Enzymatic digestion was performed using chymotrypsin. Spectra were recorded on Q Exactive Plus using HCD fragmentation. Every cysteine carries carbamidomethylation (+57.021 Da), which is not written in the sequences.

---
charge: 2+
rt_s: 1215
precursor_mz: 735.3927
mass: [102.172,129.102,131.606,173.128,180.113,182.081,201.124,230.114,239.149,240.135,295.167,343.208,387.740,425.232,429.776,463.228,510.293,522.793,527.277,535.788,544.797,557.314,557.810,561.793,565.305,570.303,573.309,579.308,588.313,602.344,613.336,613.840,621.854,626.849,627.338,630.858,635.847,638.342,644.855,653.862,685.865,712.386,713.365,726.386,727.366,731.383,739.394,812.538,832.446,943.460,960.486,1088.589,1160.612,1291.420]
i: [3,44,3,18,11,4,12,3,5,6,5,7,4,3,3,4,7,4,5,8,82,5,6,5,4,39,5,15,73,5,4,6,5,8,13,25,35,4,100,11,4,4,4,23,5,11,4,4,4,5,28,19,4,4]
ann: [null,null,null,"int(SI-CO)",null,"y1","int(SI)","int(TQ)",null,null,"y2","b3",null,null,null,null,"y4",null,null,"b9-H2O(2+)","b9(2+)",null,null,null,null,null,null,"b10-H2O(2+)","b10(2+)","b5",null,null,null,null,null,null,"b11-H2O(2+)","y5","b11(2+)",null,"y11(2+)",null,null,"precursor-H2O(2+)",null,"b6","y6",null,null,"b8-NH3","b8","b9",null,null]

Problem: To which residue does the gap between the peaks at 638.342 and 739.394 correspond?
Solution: The distance between the peaks is 101.052, which fits the residue mass of threonine (T), 101.048.

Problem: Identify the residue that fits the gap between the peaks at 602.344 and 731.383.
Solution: The spacing comes out at 129.039. That corresponds to glutamate (E), residue mass 129.043.

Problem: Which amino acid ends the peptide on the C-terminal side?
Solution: Y (tyrosine).

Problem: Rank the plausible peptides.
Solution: VSRMKETQKSIY
Posterior probability: 99%

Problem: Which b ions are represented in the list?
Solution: b3, b5, b6, b8, b9, b10 and b11.